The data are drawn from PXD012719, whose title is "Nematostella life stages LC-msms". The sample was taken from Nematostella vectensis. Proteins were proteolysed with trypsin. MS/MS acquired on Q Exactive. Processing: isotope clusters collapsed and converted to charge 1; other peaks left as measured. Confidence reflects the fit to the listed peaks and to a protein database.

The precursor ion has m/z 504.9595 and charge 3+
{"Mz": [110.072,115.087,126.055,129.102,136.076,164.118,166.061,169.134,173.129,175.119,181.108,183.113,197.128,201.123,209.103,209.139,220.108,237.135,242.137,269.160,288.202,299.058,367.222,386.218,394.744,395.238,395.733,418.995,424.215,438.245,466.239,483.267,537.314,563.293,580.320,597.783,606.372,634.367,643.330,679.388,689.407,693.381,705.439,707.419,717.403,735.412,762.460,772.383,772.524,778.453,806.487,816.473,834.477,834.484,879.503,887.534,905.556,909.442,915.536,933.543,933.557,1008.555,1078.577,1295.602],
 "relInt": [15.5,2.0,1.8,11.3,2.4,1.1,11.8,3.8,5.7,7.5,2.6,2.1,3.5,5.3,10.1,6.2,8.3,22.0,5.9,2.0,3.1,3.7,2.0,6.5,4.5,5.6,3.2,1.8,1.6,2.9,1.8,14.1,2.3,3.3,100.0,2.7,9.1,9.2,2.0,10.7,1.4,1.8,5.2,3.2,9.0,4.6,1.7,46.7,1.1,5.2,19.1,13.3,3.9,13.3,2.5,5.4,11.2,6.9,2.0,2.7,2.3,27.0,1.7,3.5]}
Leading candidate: HATKPVTVVPPPNR, 99%
Monoisotopic mass: 1511.8572 Da
Mass error: -0.4 ppm
Explained intensity: 59%
Backbone bonds with an ion: 9 of 13
Source protein: UspA domain-containing protein (NEMVEDRAFT_v1g246422, A7SNQ4)
Protein positions: 143-156
Protein's organism: Nematostella vectensis
Precursor neutral mass: 1511.857 Da
Ion assignments:
- 175.119: y1
- 386.218: y3
- 483.267: y4
- 242.137: y4++
- 580.320: y5
- 679.388: y6
- 778.453: y7
- 879.503: y8
- 209.103: b2
- 438.245: b4
- 634.367: b6
- 735.412: b7
- 834.484: b8
- 933.557: b9
- 466.239: y4-NH3
- 563.293: y5-NH3
- 717.403: b7-H2O
- 816.473: b8-H2O
- 915.536: b9-H2O
- 181.108: a2
- 606.372: a6
- 707.419: a7
- 806.487: a8
- 905.556: a9
- 169.134: int PV-CO
- 173.129: int VT-CO
- 183.113: int VT-H2O
- 197.128: int PV
- 201.123: int VT
- 110.072: H immonium